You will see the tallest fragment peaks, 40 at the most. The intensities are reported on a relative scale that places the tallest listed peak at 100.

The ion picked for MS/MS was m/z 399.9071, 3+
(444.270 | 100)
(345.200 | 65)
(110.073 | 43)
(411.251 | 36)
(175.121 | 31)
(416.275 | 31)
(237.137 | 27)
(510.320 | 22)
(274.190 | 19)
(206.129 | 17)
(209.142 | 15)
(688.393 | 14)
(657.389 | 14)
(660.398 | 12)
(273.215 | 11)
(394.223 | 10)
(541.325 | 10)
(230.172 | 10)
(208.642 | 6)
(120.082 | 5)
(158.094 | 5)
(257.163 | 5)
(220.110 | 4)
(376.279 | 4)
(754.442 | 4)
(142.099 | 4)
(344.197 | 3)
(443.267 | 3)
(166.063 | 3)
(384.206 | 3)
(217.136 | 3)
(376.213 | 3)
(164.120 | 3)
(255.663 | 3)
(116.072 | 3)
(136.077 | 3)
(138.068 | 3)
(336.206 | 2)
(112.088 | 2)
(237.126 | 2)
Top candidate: [TMT6plex]-DVPFVHVR, 99%
Elemental formula: C53[13C]4H89N14[15N]O13; Explained intensity: 90%
Assignments:
- y1 +R, 175.12
- y2 +V, 274.19
- y3 +H, 411.25
- y3(2+), 206.13
- y4 +V, 510.32
- y4(2+), 255.66
- y5 +F, 657.39
- y6 +P, 754.44
- b1 +[TMT6plex]-D, 345.20
- b2 +V, 444.27
- b3 +P, 541.33
- b4 +F, 688.39
- y1-17, 158.09
- y2-17, 257.16
- y3-17, 394.22
- a2, 416.28
- a4, 660.40
- int. VH-28, 209.14
- int. VH, 237.14
- int. VHV, 336.21
- int. FVH, 384.21
- int. VPFV, 443.27
- imm(H), 110.07
- imm(R-17), 112.09
- imm(F), 120.08
- whole tag, 230.17

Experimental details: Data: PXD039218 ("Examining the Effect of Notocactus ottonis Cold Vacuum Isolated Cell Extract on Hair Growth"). Experimental condition: organism: Mus musculus; material: skin; treatment: vehicle (propylene glycol, ethanol, water); time: 1 week; fraction: 4. The peptides come from proteins digested with trypsin. Run on Q Exactive, fragmented with HCD.